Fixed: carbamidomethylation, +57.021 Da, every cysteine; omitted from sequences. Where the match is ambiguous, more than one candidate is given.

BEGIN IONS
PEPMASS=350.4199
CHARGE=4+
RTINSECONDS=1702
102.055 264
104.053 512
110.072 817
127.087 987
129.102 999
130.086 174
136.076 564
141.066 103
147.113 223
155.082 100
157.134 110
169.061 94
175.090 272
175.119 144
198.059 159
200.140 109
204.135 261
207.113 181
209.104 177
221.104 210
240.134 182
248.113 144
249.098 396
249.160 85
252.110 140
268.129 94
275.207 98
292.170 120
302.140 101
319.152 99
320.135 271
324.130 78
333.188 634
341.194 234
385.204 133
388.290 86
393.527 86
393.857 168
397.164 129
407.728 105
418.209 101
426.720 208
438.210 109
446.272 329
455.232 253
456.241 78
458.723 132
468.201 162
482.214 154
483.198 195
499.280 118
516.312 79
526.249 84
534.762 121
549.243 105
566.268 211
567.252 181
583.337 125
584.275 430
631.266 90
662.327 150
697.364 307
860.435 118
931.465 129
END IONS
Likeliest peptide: AMQHAYLENHGK [0.99]
Modifications: none; Chemical formula: C60H91N19O18S; Calculated mass: 1397.6510 Da; Explained intensity: 47%; Backbone bonds with an ion: 9 of 11; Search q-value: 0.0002; Taxon: Segatella baroniae; Neutral mass: 1397.650 Da; Residues whose order the peaks leave open: A1-Q3
Identified fragments:
102.055: imm E
104.053: imm M
110.072: imm H
129.102: y1-H2O
130.086: y1-NH3
136.076: imm Y
147.113: y1
175.090: a2
204.135: y2
341.194: y3
397.164: internal-MQH
438.210: y4-NH3
455.232: y4
468.201: b4
526.249: y9-NH3^2
534.762: y9^2
566.268: y5-H2O
567.252: y5-NH3
584.275: y5
697.364: y6
860.435: y7
931.465: y8

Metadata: Source organism: Segatella baroniae B14. Sample details: strain: B14; material: cells; medium: M2-B. Peptides were produced with trypsin as the protease. MS2 spectra: HCD, acquired on Q Exactive HF.